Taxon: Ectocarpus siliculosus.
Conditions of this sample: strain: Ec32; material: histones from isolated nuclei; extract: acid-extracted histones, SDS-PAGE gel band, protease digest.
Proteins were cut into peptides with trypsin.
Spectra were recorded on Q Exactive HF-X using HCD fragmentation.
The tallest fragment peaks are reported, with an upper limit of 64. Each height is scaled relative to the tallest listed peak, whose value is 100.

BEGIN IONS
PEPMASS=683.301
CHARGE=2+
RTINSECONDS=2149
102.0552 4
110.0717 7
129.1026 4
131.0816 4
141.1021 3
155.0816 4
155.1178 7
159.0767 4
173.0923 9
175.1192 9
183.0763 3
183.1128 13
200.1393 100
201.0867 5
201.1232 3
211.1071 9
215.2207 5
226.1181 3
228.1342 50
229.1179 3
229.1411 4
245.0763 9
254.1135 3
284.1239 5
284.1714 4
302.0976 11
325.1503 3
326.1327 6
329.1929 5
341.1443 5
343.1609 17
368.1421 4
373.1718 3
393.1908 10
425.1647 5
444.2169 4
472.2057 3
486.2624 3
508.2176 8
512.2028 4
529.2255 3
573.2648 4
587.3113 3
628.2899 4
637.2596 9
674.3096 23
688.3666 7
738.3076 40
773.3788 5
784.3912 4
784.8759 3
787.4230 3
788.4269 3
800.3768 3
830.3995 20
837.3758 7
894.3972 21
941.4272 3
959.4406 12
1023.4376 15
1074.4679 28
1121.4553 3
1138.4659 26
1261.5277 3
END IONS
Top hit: NLDEGVTEDAM(ox)R, 99%
Mods: oxidation on M11
Formula: C53H88N16O24S
Calculated monoisotopic mass: 1364.5878 Da
Bonds covered: 9 of 11
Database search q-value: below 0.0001
Protein match: Polyadenylate-binding protein (PABP, D8LTD5)
Precursor neutral mass: 1364.587 Da
Fragment ions:
* 102.06 = imm. E
* 175.12 = y1
* 183.11 = int(VT-H2O)
* 200.14 = a2
* 201.12 = int(VT)
* 211.11 = b2-NH3
* 228.13 = b2
* 229.12 = int(LD)
* 245.08 = int(DE)
* 302.10 = int(DEG)
* 325.15 = b3-H2O
* 326.13 = b3-NH3
* 329.19 = y3-CH4SO
* 343.16 = b3
* 393.19 = y3
* 444.22 = y4-CH4SO
* 472.21 = b4
* 508.22 = y4
* 512.20 = b5-NH3
* 529.23 = b5
* 573.26 = y5-CH4SO
* 628.29 = b6
* 637.26 = y5
* 674.31 = y6-CH4SO
* 738.31 = y6
* 773.38 = y7-CH4SO
* 830.40 = y8-CH4SO
* 837.38 = y7
* 894.40 = y8
* 959.44 = y9-CH4SO
* 1023.44 = y9
* 1074.47 = y10-CH4SO
* 1138.47 = y10